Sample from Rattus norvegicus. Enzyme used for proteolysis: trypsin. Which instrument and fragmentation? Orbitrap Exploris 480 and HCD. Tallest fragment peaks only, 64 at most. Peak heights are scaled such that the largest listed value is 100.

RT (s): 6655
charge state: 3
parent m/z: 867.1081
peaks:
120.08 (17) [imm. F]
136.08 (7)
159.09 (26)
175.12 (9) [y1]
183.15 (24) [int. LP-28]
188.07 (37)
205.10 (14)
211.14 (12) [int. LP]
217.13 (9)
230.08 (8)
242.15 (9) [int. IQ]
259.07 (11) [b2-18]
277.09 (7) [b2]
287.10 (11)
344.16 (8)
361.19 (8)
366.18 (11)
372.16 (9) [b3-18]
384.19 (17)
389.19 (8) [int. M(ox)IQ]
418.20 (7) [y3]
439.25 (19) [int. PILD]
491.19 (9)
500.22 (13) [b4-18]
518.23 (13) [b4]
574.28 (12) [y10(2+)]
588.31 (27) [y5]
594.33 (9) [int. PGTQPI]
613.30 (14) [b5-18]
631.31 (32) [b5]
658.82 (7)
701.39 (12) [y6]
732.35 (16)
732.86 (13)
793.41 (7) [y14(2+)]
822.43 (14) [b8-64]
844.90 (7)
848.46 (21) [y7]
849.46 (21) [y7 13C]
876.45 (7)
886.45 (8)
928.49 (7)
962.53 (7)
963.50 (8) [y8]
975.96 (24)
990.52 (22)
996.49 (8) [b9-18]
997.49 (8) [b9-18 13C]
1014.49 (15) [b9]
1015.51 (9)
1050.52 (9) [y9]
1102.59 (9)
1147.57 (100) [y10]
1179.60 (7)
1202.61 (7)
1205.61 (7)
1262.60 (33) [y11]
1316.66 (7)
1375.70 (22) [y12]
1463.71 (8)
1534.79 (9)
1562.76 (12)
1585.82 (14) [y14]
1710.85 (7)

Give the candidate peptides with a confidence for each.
{"EM(ox)IQLPGTQPILDPSDFLGLQDR": "99%"}